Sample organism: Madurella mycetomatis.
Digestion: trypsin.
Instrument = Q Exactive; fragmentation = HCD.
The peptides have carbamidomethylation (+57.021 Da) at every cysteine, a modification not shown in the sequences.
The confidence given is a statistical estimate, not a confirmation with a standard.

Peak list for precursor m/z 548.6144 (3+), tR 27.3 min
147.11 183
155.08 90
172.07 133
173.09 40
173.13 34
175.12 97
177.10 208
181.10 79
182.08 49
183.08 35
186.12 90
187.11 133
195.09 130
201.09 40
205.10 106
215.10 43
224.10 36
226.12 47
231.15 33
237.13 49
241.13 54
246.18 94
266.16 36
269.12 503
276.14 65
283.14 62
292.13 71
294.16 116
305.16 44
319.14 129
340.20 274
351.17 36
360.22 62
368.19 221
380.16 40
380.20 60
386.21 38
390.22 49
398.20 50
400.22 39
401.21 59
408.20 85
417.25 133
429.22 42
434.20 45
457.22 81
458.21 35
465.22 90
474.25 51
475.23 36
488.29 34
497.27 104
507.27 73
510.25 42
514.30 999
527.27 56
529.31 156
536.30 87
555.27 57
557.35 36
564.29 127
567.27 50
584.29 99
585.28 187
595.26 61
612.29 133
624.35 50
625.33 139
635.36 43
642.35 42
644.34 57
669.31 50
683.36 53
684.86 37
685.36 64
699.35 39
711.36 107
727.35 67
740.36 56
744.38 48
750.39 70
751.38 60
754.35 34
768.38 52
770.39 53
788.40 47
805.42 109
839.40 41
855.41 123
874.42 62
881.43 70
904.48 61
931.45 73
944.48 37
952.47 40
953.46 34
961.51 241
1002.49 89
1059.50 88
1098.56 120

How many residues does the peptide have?
16 residues long.

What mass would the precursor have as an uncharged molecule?
1642.821 Da, i.e. (m/z − 1.00728) × 3.

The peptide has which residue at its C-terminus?
Lysine, symbol K.

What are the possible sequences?
AGFGNVHGVYQPGNVK
Certainty: very high

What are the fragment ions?
147.11 y1, 246.18 y2, 269.12 internal PGN, 294.16 internal VHG, 319.14 internal FGN, 360.22 y3, 368.19 internal PGNV, 400.22 y4-NH3, 408.20 internal GNVH, 417.25 y4, 457.22 internal HGVY, 497.27 y5-NH3, 514.30 y5, 625.33 y6-NH3, 642.35 y6, 684.86 y13²⁺, 740.36 b8, 788.40 y7-NH3, 805.42 y7, 839.40 b9, 904.48 y8, 944.48 y9-NH3, 961.51 y9, 1002.49 b10, 1098.56 y10

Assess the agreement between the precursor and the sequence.
The calculated m/z equals 548.6145; accordingly, the error equals -0.1 ppm.

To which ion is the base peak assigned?
m/z 514.30, ion y5, the last 5 residues (PGNVK), charge 1+.

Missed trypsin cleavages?
Count: 0.

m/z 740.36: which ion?
At m/z 740.36: b8, corresponding to the first 8 residues (AGFGNVHG), charge 1+.